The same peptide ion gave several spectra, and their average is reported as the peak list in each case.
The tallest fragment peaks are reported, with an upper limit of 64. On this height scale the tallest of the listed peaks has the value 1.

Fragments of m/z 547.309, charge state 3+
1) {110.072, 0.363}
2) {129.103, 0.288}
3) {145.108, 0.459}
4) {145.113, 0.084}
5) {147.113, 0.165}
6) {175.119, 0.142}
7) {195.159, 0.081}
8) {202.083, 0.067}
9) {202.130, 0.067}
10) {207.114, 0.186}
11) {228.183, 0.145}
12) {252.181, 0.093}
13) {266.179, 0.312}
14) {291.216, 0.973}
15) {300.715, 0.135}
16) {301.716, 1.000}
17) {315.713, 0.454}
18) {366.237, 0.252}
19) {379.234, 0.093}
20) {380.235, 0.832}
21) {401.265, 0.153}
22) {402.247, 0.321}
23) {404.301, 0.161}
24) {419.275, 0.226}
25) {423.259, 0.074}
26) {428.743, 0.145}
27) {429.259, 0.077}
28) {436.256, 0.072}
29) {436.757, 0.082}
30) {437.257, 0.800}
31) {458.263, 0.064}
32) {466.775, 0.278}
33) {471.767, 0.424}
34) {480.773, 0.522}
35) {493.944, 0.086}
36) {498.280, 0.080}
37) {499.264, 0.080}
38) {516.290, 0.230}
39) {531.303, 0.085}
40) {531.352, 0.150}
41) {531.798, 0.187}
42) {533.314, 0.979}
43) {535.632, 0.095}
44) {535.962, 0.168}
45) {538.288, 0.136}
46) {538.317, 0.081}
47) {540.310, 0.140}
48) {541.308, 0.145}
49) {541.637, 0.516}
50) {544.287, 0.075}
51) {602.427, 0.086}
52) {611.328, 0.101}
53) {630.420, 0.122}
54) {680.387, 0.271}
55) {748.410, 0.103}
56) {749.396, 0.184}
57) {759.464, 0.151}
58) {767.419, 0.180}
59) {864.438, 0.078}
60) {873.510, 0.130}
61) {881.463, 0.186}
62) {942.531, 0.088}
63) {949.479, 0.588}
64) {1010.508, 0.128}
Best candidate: [+144.1021]-K[+144.1021]NVENSFNQK[+144.1021]
Assignment confidence: very strong
Mods: an iTRAQ 4-plex tag on the N-terminus, an iTRAQ 4-plex tag on K1 and an iTRAQ 4-plex tag on K10
Calculated mass: 1638.9055 Da
Assigned peaks:
1) {110.072, 0.363} unknown
2) {129.103, 0.288} unknown
3) {145.108, 0.459} whole tag
4) {145.113, 0.084} unknown
5) {147.113, 0.165} unknown
6) {175.119, 0.142} unknown
7) {195.159, 0.081} unknown
8) {202.083, 0.067} int NS
9) {202.130, 0.067} unknown
10) {207.114, 0.186} unknown
11) {228.183, 0.145} unknown
12) {252.181, 0.093} unknown
13) {266.179, 0.312} b_2++
14) {291.216, 0.973} y_1
15) {300.715, 0.135} unknown
16) {301.716, 1.000} unknown
17) {315.713, 0.454} b_3++
18) {366.237, 0.252} unknown
19) {379.234, 0.093} unknown
20) {380.235, 0.832} b_4++
21) {401.265, 0.153} y_2-H2O
22) {402.247, 0.321} y_2-NH3
23) {404.301, 0.161} unknown
24) {419.275, 0.226} y_2
25) {423.259, 0.074} unknown
26) {428.743, 0.145} b_5-NH3++
27) {429.259, 0.077} unknown
28) {436.256, 0.072} unknown
29) {436.757, 0.082} unknown
30) {437.257, 0.800} b_5++
31) {458.263, 0.064} unknown
32) {466.775, 0.278} unknown
33) {471.767, 0.424} b_6-H2O++
34) {480.773, 0.522} b_6++
35) {493.944, 0.086} unknown
36) {498.280, 0.080} unknown
37) {499.264, 0.080} unknown
38) {516.290, 0.230} y_3-NH3
39) {531.303, 0.085} unknown
40) {531.352, 0.150} b_2
41) {531.798, 0.187} unknown
42) {533.314, 0.979} y_3
43) {535.632, 0.095} unknown
44) {535.962, 0.168} unknown
45) {538.288, 0.136} unknown
46) {538.317, 0.081} unknown
47) {540.310, 0.140} unknown
48) {541.308, 0.145} parent-H2O+++
49) {541.637, 0.516} parent-NH3+++
50) {544.287, 0.075} unknown
51) {602.427, 0.086} a_3
52) {611.328, 0.101} b_8++
53) {630.420, 0.122} b_3
54) {680.387, 0.271} y_4
55) {748.410, 0.103} unknown
56) {749.396, 0.184} unknown
57) {759.464, 0.151} b_4
58) {767.419, 0.180} y_5
59) {864.438, 0.078} y_6-NH3
60) {873.510, 0.130} b_5
61) {881.463, 0.186} y_6
62) {942.531, 0.088} b_6-H2O
63) {949.479, 0.588} unknown
64) {1010.508, 0.128} y_7

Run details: Sampled organism(s): Plasmodium falciparum. Precursor fragmentation: HCD.